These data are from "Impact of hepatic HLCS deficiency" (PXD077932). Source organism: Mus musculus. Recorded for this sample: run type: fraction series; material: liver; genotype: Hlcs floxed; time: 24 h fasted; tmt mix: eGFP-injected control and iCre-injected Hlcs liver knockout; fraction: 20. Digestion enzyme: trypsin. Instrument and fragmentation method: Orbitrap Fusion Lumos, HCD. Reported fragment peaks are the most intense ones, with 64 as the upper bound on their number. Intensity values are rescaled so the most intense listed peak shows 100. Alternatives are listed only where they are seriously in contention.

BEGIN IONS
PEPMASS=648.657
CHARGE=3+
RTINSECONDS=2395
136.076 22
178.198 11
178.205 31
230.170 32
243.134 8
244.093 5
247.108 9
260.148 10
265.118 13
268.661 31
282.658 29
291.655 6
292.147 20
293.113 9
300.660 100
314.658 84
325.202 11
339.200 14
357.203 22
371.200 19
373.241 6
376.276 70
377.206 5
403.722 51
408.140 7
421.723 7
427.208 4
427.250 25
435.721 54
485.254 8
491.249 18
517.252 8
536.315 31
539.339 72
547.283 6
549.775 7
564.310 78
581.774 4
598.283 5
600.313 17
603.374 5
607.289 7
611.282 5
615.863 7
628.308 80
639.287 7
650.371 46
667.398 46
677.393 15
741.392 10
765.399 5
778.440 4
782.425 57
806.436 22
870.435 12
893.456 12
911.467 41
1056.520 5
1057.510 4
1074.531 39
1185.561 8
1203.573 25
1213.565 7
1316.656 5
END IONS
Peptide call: (+229.16)-M(+15.99)NHLEYEDQYK(+229.16) (prob. 0.99)
Mods: a TMT 6/10/11-plex tag on the N-terminus, oxidation on M1 and a TMT 6/10/11-plex tag on K11
Formula: C80[13C]8H132N18[15N]2O27S
Intensity explained: 70%
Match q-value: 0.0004
Protein: Double-strand-break repair protein rad21 homolog (Rad21, Q61550)
Protein positions: 206-216
Order not fixed by the main ion series: none
Matched peaks: 376.28 -> y1, 539.34 -> y2, 667.40 -> y3, 782.43 -> y4, 911.47 -> y5, 1074.53 -> y6, 1203.57 -> y7, 1316.66 -> y8, 377.21 -> b1, 491.25 -> b2, 628.31 -> b3, 314.66 -> b3²⁺, 741.39 -> b4, 371.20 -> b4²⁺, 870.44 -> b5, 435.72 -> b5²⁺, 517.25 -> b6²⁺, 581.77 -> b7²⁺, 639.29 -> b8²⁺, 650.37 -> y3-NH3, 765.40 -> y4-NH3, 893.46 -> y5-H2O, 1056.52 -> y6-H2O, 1057.51 -> y6-NH3, 1185.56 -> y7-H2O, 427.25 -> b2-CH4SO, 564.31 -> b3-CH4SO, 611.28 -> b3-NH3, 677.39 -> b4-CH4SO, 806.44 -> b5-CH4SO, 427.21 -> b5-NH3²⁺, 1213.57 -> b8-CH4SO, 600.31 -> a3, 243.13 -> int LE, 244.09 -> int DQ, 265.12 -> int EY-CO, 293.11 -> int EY, 408.14 -> int YED, 136.08 -> imm(Y), 230.17 -> tag ion